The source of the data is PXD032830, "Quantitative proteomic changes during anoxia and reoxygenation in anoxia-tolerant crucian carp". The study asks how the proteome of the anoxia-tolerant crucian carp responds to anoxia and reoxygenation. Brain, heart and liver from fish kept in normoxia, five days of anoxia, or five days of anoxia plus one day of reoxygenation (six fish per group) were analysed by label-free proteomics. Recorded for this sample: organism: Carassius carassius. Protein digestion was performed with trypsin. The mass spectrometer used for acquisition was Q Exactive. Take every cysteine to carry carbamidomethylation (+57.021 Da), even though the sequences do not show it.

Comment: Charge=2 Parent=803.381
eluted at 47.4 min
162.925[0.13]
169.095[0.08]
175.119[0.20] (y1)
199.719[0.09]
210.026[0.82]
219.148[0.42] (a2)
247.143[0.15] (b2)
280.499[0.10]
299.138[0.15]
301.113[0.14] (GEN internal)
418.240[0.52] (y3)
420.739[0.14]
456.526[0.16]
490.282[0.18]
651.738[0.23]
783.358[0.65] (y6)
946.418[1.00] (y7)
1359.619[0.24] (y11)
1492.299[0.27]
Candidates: {"VFGENIYYSDKDR": "probable, 90%"}
PTMs: none | Theoretical neutral mass: 1604.7471 Da | Bond coverage: 5 of 12 | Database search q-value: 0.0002 | Observed mass: 1604.747 Da | Order taken from the database: V1-F2, G3-I6, Y8-D10, K11-D12